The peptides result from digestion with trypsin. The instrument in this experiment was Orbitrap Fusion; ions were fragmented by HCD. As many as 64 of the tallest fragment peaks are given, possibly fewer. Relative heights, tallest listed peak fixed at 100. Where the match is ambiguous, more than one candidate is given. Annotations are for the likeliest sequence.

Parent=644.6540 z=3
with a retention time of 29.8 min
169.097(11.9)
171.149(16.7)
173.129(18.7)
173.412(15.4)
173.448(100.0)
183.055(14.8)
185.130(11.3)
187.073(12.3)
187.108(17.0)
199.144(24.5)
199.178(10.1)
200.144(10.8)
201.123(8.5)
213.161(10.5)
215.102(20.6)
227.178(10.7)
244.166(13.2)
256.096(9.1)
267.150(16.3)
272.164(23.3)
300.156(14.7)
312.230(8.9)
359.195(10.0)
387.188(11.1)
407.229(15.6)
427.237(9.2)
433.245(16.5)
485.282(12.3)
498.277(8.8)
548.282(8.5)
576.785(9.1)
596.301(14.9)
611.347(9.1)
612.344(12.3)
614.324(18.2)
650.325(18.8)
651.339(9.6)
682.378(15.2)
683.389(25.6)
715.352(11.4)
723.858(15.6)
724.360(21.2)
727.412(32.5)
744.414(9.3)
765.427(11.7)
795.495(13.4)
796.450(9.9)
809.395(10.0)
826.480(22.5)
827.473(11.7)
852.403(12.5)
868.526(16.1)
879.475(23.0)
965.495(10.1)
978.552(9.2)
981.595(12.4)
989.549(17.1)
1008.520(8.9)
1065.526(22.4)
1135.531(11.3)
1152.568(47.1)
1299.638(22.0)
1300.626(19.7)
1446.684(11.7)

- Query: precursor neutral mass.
  Take the m/z, subtract 1.00728, multiply what remains by 3, and you get 1930.940 Da.

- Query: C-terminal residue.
  K, lysine.

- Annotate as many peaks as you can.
  187.108 [a2]; 215.102 [b2]; 387.188 [DTGL internal]; 576.785 [y10++]; 650.325 [y11++]; 715.352 [y12-NH3++]; 723.858 [y12++]; 724.360 [y12++ iso1]; 765.427 [y6]; 879.475 [y7]; 1008.520 [y8]; 1065.526 [y9]; 1135.531 [y10-NH3]; 1152.568 [y10]; 1299.638 [y11]; 1446.684 [y12]

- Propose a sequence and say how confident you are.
  VDTGLFFSGENGYRIEK 99%